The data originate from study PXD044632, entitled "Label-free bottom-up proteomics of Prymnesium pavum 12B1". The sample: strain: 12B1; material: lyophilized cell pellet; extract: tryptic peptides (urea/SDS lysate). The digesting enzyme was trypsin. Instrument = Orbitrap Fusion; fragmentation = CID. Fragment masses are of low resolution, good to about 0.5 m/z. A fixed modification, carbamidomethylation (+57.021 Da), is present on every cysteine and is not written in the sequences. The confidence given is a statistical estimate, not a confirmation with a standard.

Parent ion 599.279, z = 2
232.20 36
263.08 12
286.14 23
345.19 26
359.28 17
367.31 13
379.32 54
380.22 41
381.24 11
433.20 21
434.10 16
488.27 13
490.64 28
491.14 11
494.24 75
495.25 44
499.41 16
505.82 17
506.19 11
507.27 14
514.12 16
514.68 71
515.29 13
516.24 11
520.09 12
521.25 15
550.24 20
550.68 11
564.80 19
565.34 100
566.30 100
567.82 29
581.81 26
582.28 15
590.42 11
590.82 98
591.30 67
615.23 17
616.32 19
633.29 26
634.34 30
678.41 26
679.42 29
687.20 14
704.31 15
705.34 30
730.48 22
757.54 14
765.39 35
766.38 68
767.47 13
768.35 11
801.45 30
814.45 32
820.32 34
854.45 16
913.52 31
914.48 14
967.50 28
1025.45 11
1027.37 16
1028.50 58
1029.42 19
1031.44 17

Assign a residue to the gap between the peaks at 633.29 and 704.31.
Taking the difference yields 71.02, in agreement with alanine (A), residue mass 71.04.

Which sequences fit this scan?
{"VADM[Oxidation]SLADFGR": 0.99}

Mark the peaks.
232.20: y2 | 286.14: b3 | 379.32: y3 | 433.20: b4 | 494.24: y4 | 565.34: y5 | 590.42: p-H2O 2+ | 615.23: b6-H2O | 633.29: b6 | 678.41: y6 | 704.31: b7 | 765.39: y7 | 1027.37: y9

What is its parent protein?
Multifunctional fusion protein (AB1Y20_019795, A0AB34JV15), residues 452 to 462 (not unique: other genes encoding it, 2).

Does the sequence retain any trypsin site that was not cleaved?
None present.